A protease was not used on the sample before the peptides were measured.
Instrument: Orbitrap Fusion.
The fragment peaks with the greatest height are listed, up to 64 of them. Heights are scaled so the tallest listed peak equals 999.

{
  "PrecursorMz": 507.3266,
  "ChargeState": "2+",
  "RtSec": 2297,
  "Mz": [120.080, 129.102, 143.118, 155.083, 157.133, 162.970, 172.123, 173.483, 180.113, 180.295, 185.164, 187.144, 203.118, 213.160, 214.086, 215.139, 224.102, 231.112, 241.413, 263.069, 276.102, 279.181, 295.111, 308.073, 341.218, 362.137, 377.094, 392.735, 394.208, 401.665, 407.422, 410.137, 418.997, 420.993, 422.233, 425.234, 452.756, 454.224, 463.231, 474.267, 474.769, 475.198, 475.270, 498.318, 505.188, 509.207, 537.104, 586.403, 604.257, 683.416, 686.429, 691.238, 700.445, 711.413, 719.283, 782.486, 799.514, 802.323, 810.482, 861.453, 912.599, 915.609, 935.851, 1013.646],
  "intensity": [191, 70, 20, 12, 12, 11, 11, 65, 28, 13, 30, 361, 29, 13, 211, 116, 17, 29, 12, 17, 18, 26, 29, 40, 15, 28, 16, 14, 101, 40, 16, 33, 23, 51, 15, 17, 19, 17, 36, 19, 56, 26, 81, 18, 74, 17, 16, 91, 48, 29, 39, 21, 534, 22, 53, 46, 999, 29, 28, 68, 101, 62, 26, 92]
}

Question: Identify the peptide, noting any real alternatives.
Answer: TLVNKRIGL
ID confidence: almost certain, 98%

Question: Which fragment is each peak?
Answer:
* 185.164 = internal-LV-CO
* 187.144 = a2+
* 213.160 = internal-LV
* 215.139 = b2+
* 498.318 = precursor-H2O++
* 586.403 = y5+
* 683.416 = y6-NH3+
* 700.445 = y6+
* 782.486 = y7-NH3+
* 799.514 = y7+
* 912.599 = y8+
* 1013.646 = precursor+

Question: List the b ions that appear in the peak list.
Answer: b2.

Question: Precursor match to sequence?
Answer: A theoretical m/z of 507.3269 puts the error at -0.7 ppm.

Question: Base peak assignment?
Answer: The annotation at m/z 799.514 is y7+, which stands for the last 7 residues (VNKRIGL), charge 1+.

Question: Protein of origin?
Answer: Dolichyl-diphosphooligosaccharide--protein glycosyltransferase subunit 1 (RPN1, P04843), residues 484 to 492.